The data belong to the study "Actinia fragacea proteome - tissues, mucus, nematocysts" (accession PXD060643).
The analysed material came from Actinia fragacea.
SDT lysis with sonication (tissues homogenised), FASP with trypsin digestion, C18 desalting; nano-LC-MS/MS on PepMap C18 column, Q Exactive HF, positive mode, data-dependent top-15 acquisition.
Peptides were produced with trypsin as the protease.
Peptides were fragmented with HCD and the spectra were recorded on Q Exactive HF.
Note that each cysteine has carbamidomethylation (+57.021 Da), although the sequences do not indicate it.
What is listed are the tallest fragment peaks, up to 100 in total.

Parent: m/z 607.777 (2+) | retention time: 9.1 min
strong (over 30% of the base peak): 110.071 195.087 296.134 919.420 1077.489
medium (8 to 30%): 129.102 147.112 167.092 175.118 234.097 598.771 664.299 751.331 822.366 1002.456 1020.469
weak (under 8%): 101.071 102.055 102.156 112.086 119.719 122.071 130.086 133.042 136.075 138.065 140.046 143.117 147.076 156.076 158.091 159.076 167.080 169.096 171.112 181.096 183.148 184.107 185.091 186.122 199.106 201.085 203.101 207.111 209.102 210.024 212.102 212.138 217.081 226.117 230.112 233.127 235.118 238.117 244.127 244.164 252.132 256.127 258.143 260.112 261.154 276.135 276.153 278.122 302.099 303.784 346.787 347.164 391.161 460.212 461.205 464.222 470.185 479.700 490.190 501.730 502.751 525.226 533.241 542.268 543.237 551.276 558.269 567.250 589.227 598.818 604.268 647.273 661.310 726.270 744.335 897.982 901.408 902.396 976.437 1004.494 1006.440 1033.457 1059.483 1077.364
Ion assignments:
919.42: y9
195.09: b2
110.07: immonium H
1077.49: y11
296.13: b3
175.12: y1
1020.47: y10
1002.46: y10-H2O
598.77: precursor-H2O++
664.30: y6
167.09: a2
751.33: y7
822.37: y8
136.08: immonium Y
460.21: y9++
159.08: GT internal
647.27: y6-NH3
256.13: GTP internal
1059.48: y11-H2O
171.11: TP-CO internal
278.12: b3-H2O
901.41: y9-H2O
501.73: y10-H2O++
490.19: PGYGD internal
112.09: immonium R-NH3
533.24: b6-H2O
902.40: y9-NH3
464.22: b5
181.10: TP-H2O internal
158.09: y1-NH3
169.10: PA internal
199.11: TP internal
347.16: y3
238.12: GTP-H2O internal
167.08: SP-H2O internal
567.25: y5
185.09: SP internal
Match: HGTPASPGYGDR
Certainty: 99%
Next best: none
Mods: none | Chemical formula: C51H75N17O18 | Monoisotopic mass: 1213.5476 Da | Share of listed intensity explained: 70% | Backbone bonds with an ion: 9 of 11 | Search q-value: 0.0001 | Protein: Golgin subfamily A member 4-like isoform X1 (LOC116302960, A0A6P8IP34) | Peptide ends: one end was not made by the enzyme | Order not fixed by the main ion series: G8-Y9, G10-D11